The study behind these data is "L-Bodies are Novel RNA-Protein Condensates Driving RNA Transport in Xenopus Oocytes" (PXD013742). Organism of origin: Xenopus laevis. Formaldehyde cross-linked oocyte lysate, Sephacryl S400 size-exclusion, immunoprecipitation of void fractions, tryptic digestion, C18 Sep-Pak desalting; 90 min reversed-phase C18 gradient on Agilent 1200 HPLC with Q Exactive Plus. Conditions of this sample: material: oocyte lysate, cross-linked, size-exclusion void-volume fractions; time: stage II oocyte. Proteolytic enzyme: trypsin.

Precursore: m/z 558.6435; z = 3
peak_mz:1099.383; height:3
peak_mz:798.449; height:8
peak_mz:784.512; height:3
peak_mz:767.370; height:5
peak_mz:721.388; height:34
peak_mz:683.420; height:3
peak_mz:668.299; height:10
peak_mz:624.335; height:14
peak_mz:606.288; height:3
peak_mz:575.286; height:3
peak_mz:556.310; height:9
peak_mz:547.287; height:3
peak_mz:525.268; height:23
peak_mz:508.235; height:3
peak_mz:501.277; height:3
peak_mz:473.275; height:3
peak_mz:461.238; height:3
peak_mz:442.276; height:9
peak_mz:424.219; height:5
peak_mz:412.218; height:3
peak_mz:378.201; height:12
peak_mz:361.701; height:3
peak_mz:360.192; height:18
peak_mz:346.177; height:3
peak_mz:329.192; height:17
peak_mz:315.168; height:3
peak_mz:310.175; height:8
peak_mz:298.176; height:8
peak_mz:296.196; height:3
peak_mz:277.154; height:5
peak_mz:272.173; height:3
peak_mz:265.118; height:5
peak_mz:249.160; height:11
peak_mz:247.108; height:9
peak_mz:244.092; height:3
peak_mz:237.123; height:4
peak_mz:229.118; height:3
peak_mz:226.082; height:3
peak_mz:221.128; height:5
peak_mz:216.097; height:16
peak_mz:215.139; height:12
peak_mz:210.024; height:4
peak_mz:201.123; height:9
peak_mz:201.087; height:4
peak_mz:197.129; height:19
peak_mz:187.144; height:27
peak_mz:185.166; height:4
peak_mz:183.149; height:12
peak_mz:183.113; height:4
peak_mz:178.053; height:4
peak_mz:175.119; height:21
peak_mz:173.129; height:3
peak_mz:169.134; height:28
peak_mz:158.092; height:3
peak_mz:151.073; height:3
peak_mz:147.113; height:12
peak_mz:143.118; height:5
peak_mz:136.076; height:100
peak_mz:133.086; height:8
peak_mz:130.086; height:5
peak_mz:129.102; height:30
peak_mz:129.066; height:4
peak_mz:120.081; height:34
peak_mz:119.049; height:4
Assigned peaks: 147.113 y1 +K, 310.175 y2 +Y, 424.219 y3 +N, 525.268 y4 +T, 624.335 y5 +V, 721.388 y6 +P, 277.154 b2 +LY, 378.201 b3 +T, 129.102 y1-H2O, 130.086 y1-NH3, 508.235 y4-NH3, 360.192 b3-H2O, 473.275 b4-H2O, 249.160 a2, 296.196 VPV internal, 298.176 PVT internal, 315.168 VTN internal, 412.218 PVTN internal, 461.238 TYVP internal, 575.286 PVTNY internal, 136.076 immonium Y
Potential peptides: {"LYTLVTYVPVTNYK": "99%"}
Modified residues: none
Molecular formula: C81H124N16O22
Explained intensity: 47%
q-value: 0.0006
Order not fixed by the main ion series: L1-Y2, L4-V8